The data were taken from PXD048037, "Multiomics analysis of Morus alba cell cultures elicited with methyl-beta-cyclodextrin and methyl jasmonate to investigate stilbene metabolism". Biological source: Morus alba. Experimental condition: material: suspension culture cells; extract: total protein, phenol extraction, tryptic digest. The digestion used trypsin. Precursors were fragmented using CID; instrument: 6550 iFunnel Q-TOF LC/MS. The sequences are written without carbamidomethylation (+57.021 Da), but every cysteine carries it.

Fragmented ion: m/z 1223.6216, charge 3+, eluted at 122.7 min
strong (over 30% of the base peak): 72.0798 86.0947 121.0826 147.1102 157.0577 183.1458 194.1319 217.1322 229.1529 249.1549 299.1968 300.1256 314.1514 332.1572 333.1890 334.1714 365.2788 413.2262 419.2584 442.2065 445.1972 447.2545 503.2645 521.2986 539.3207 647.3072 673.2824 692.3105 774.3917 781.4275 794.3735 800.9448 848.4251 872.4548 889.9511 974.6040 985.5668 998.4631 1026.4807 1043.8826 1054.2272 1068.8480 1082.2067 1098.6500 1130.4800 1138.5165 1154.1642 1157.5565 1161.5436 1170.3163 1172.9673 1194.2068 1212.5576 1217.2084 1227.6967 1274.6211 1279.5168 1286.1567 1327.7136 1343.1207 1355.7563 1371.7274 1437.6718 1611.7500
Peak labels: {"y1+": 147.11, "y2+": 333.19, "y5+": 647.31, "y6+": 794.37, "y8+": 998.46, "y9+": 1161.54, "y10+": 1274.62, "y11+": 1437.67, "y13+": 1611.75, "y21++": 1157.56, "b3+": 334.17, "b4+": 447.25, "b10+": 985.57, "b11+": 1098.65, "b12+": 1227.70, "b13+": 1355.76, "y19-H2O++": 1026.48, "y22-H2O++": 1212.56, "a2+": 249.15, "int(PFS)": 332.16, "imm L/I": 86.09}
Top hit: IYGIPLGGTIIEQPFSIGGSGSSYLYGFFDQAWK
Confidence: probable, 90%
Theoretical neutral mass: 3667.8239 Da | Backbone bonds with an ion: 15 of 33 | From protein: Proteasome subunit beta (L484_019878, W9S9W3) | Precursor neutral mass: 3667.843 Da | Order not shown by the fragments: I1-G3, P5-I10, P14-G21, G27-F28, D30-A32